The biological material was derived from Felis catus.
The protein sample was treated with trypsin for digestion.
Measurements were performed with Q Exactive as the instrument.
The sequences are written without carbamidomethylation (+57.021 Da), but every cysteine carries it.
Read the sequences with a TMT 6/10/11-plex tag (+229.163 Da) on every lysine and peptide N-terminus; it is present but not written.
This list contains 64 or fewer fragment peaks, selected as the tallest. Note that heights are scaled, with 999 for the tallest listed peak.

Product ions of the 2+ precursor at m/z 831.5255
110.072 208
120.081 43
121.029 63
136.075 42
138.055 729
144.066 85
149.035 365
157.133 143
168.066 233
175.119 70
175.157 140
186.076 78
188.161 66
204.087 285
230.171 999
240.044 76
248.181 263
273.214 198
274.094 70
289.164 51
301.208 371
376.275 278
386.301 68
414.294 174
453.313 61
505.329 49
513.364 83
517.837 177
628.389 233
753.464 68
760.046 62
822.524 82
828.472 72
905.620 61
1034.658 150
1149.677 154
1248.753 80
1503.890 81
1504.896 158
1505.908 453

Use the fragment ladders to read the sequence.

Precursor neutral mass is 1661.036 Da (m/z 831.5255, charge state 2+).

y series, read from the C-terminus, beginning at water plus a proton (19.018):
y1 376.275: +357.257 = K(+229.16)
y? 905.620: +529.345 = an unread stretch
y? 1034.658: +129.038 = E
y? 1149.677: +115.019 = D
y? 1248.753: +99.076 = V
Beyond the last y ion, up to the whole peptide (MH+): 413.29 = possibly A + L/I, after taking off the terminal +229.16

b series, N-terminal residue first, counted from a proton (1.007):
b1 301.208: +300.201 = A with the terminal +229.16
b2 414.294: +113.086 = L/I
b3 513.364: +99.070 = V
b4 628.389: +115.025 = D
b6 828.472: +200.083 = possibly A + E
Step from the final b ion to the whole peptide (MH+ - H2O): 815.56 = an unread stretch

From b 828.472, y 905.620 and the neutral mass: 71.04 = A
From b 828.472, y 376.275 and the neutral mass: 458.30 = possibly K(+229.16) + T

Together the steps give ALVDEA{458.30}K, with each open stretch written as its mass. L is written for L/I.

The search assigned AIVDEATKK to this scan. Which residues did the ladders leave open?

458.30: TK[+229.1629], 458.306 by calculation
Peptide mass: 1661.033 Da (calculated).

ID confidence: 0.99
Peak labels: {"230.17": "intact tag", "301.21": "b1", "376.28": "y1", "628.39": "b4", "273.21": "a1", "517.84": "y5++", "414.29": "b2", "1149.68": "y6", "1034.66": "y5", "513.36": "b3", "822.52": "precursor-H2O++", "1248.75": "y7", "828.47": "b6", "386.30": "a2", "905.62": "y4", "453.31": "y4++"}